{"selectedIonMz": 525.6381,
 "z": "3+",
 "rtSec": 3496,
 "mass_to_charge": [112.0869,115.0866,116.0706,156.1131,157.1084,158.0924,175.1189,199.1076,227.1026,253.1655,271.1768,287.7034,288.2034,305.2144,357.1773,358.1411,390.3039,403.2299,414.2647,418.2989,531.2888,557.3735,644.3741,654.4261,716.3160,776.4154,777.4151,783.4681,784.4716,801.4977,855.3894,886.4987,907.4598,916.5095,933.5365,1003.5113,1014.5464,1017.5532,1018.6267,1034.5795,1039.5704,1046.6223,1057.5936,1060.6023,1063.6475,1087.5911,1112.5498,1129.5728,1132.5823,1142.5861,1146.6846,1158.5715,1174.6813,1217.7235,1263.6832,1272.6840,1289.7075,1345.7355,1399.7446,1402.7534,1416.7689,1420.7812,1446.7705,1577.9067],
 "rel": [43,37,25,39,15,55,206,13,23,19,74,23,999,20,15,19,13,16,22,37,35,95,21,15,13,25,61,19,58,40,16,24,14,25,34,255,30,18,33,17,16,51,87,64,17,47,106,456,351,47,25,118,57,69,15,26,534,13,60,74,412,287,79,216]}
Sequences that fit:
  [+304.2071]-LRPEMLQDLR [99%]
Theoretical neutral mass: 1573.8935 Da | Error: -0.6 ppm | Explained intensity: 30% | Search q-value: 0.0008
Peak assignments:
mz,ion
112.0869,immonium R-NH3
157.1084,y1-H2O
158.0924,y1-NH3
175.1189,y1
271.1768,y2-NH3
287.7034,b2^2+
288.2034,y2
305.2144,cleaved tag
357.1773,internal LQD
358.1411,internal PEM
390.3039,a1
403.2299,y3
418.2989,b1
531.2888,y4
557.3735,b2-NH3
644.3741,y5
654.4261,b3-NH3
783.4681,b4-NH3

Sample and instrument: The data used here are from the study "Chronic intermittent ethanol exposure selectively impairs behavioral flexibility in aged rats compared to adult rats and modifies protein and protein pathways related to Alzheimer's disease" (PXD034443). Origin (species): Rattus norvegicus. Sample conditions: material: hippocampus; time: aged (70 weeks old at start); tmt mix: ethanol gavage and water gavage rats; fraction: 6. The protease used was trypsin. Data acquired on Q Exactive HF.